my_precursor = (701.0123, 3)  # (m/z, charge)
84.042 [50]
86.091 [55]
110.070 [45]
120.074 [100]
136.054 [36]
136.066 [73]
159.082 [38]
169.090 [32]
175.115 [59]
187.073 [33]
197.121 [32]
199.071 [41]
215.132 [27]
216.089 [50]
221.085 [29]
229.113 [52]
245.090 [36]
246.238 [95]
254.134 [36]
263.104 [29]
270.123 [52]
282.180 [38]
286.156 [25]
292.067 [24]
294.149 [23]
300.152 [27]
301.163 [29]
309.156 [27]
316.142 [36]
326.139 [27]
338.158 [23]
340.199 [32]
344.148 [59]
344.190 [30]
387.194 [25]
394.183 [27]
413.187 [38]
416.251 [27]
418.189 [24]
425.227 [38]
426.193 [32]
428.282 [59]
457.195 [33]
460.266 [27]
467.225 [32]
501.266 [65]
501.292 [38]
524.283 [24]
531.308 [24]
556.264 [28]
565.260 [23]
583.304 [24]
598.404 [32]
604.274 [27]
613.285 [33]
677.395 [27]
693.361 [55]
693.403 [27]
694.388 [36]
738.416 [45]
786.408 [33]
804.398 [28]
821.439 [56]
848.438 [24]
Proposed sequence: ADFTDAVIDNAFQGGYIAGR
Estimated confidence: low, 60%
Precursor neutral mass: 2100.015 Da
Marked peaks:
187.073	b2
286.156	y3-NH3
693.361	y7
804.398	y8-NH3
821.439	y8

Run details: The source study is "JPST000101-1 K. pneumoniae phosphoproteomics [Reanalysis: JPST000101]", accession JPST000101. Sample species: Klebsiella pneumoniae. Conditions of this sample: extract: phosphopeptide enrichment. The digesting enzyme was trypsin. Recorded on TripleTOF 5600.